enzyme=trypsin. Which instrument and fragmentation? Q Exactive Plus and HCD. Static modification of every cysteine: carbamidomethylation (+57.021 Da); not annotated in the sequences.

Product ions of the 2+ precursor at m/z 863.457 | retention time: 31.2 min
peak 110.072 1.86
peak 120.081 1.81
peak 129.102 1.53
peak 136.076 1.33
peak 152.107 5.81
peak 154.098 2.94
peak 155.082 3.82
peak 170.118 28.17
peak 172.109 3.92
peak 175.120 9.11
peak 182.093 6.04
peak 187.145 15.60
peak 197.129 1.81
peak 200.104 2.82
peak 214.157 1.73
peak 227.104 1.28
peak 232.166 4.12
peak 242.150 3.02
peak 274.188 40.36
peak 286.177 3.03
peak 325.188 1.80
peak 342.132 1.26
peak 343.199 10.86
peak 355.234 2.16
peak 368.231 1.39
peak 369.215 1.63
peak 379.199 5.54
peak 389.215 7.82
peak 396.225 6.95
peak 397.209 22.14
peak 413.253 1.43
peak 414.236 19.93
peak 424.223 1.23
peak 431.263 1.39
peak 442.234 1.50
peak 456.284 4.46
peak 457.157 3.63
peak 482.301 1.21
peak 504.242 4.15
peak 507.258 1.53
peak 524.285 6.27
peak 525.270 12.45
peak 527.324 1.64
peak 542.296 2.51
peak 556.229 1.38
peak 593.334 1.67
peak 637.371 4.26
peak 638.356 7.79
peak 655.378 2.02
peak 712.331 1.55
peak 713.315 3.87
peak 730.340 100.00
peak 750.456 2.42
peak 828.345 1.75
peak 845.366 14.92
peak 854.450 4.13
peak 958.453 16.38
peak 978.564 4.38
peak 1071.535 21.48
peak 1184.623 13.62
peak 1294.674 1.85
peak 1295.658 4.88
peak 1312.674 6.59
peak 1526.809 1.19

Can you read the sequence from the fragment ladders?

The precursor m/z of 863.457 at charge 2+ translates to a neutral mass of 1724.899 Da.

With water plus a proton (19.018) as the starting point, the y ladder from the C-terminus reads:
y1 175.120: +156.102 = R
y2 274.188: +99.068 = V
y3 389.215: +115.027 = D
y4 504.242: +115.027 = D
y6 730.340: +226.098 = a gap that may be E + P (this step gives no order)
y7 845.366: +115.026 = D
y8 958.453: +113.087 = L/I
y9 1071.535: +113.082 = L/I
y10 1184.623: +113.088 = L/I
y11 1312.674: +128.051 = Q
y(n) 1526.809: +214.135 = a gap that may be L/I + T (this step gives no order)
What remains between the final y ion and the whole peptide (MH+)? 199.10 = a gap that may be A + Q (this step gives no order)

b series, read from the N-terminus, beginning at a proton (1.007):
b2 200.104: +199.097 = a gap that may be A + Q (this step gives no order)
b(n) 414.236: +214.132 = a gap that may be L/I + T (this step gives no order)
b(n) 542.296: +128.060 = Q
b(n) 655.378: +113.082 = L/I

These steps get as far as <199.097><214.132>QLLLD<226.098>DDVR, leaving the gaps open. Each L may be isoleucine.

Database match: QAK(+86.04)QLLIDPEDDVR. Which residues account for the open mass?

199.097 Da is QA, whose residues add up to 199.096.
214.132 Da is K(+86.04), whose residues add up to 214.132.
226.098 Da is PE, whose residues add up to 226.095.
Whole peptide: calculated 1724.894 Da, measured 1724.899.

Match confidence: fairly high
Labelled peaks:
y6 730.34
y2 274.19
b3-NH3 397.21
y9 1071.54
b3 414.24
y8 958.45
y7 845.37
y10 1184.62
b4-NH3 525.27
internal-K(+86.04)Q 343.20
y1 175.12
y3 389.22
b5-NH3 638.36
b3-H2O 396.23
y11 1312.67
b4-H2O 524.29
b2-H2O 182.09
y11-NH3 1295.66
internal-K(+86.04)QL 456.28
b8-H2O 978.56
b5-H2O 637.37
y4 504.24
precursor-H2O++ 854.45
a2 172.11
y6-NH3 713.32
internal-DPED 457.16
internal-AK(+86.04) 286.18
internal-QL 242.15
b2 200.10
b4 542.30
b6-H2O 750.46
internal-QLL 355.23
b5 655.38
y11-H2O 1294.67
y7-NH3 828.35
internal-QL-CO 214.16
internal-AK(+86.04)QL 527.32
y6-H2O 712.33
internal-PEDDV 556.23
internal-PE 227.10
internal-DPE 342.13
y12 1526.81